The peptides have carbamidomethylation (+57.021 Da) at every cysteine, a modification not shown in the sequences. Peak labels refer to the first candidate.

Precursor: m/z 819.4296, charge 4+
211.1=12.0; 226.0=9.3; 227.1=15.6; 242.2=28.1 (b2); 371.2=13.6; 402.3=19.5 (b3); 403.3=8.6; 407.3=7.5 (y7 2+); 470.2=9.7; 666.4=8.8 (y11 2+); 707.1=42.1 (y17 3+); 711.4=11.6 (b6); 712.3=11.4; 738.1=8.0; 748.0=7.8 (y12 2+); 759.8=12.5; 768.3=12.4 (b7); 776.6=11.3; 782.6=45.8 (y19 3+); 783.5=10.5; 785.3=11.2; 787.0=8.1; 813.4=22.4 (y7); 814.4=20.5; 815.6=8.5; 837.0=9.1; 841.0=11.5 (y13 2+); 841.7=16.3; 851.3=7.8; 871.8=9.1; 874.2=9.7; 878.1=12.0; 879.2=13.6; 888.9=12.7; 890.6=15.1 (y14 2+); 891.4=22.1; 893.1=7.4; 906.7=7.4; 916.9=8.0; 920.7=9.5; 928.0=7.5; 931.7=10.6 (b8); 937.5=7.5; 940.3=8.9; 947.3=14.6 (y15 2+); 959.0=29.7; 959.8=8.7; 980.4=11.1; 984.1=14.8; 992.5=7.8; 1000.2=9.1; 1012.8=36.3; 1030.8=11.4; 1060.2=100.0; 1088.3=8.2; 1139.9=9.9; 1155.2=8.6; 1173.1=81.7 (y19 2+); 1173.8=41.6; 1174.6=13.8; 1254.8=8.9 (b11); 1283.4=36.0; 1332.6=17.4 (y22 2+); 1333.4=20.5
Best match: IQCPIVGYPEPQIVWYKDKFPLEIEGR
Conf.: 99%
PTMs: only the fixed ones
Molecular formula: C154H232N36O41S
Monoisotopic mass: 3273.6896 Da
Precursor mass error: -0.1 ppm
Explained intensity: 34%
Backbone bonds with an ion: 14 of 26
From protein: Ig-like domain-containing protein (zig-11, Q9BPN5)
Residues: 170-196
Neutral mass: 3273.689 Da
Residues the ladder does not order: I1-Q2, P4-I5, P9-E10, K17-F20, P21-R27

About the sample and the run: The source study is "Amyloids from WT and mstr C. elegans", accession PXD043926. The sample was taken from Caenorhabditis elegans. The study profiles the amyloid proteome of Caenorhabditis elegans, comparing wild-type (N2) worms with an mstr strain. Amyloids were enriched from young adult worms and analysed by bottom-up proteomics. The sample: strain: N2; genotype: wild type; material: whole worms; time: young adult; extract: amyloid enrichment (water-recovered, NaCl-precipitated insoluble fraction). Proteins were digested with trypsin. Fragment spectra were generated by HCD and measured on Orbitrap Fusion Lumos. Low-resolution MS/MS; allow 0.5 m/z on fragment masses.